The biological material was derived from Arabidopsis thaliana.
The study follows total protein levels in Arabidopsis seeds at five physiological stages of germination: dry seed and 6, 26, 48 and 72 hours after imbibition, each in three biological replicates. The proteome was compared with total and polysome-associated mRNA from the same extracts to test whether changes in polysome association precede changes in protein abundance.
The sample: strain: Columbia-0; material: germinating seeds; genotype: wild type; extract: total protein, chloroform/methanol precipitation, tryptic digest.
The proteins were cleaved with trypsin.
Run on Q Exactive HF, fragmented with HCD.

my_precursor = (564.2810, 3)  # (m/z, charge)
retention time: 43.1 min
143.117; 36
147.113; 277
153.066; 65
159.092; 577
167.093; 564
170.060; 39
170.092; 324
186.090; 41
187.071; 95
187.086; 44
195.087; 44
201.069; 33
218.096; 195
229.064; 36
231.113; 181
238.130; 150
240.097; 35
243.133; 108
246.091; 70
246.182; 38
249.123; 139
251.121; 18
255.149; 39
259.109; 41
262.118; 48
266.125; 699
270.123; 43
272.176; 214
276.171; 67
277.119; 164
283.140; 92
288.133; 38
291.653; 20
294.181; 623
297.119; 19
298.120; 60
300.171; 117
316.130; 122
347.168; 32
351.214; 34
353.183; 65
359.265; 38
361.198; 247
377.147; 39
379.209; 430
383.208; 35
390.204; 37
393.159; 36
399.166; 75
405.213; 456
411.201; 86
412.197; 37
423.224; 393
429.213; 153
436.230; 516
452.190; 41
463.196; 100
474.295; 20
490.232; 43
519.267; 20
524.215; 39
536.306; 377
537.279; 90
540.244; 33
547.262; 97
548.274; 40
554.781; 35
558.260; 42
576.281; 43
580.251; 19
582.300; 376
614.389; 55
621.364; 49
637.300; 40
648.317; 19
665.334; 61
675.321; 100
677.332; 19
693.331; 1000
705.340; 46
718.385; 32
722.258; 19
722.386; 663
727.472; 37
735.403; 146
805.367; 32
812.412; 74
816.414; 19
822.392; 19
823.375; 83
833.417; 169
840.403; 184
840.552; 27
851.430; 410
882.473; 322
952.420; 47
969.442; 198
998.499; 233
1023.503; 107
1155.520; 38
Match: H[Carbamidomethyl]AIGEQFEWIEFK (prob. 0.55) / [Carbamidomethyl]-HAIGEQFEWIEFK (prob. 0.35)
The doubt is over which residue is modified.
Observed mass: 1689.821 Da
Assignments, taking the likeliest candidate:
147.11,y(1)
159.09,imm(W)
167.09,a(1)
187.07,internal GE
238.13,a(2)
243.13,internal IE
249.12,internal FE-CO
259.11,internal FE-H2O
266.13,b(2)
272.18,internal WI-CO
276.17,y(2)-H2O
277.12,internal FE
283.14,b(5)²⁺
288.13,internal EW-CO
294.18,y(2)
298.12,internal EW-H2O
300.17,internal WI
316.13,internal EW
347.17,b(6)²⁺
351.21,a(3)
353.18,y(5)-NH3²⁺
361.20,b(3)-H2O
379.21,b(3)
390.20,internal IEF
405.21,y(3)-H2O
411.20,internal EWI-H2O
423.22,y(3)
429.21,internal EWI
436.23,b(4)
463.20,internal FEW
536.31,y(4)
547.26,b(5)-H2O
554.78,y(8)-H2O²⁺
576.28,internal FEWI
665.33,a(6)
675.32,b(6)-H2O
693.33,b(6)
722.39,y(5)
822.39,b(7)-H2O
823.38,b(7)-NH3
833.42,y(6)-H2O
840.40,b(7)
851.43,y(6)
952.42,b(8)-NH3
969.44,b(8)
998.50,y(7)
1155.52,b(9)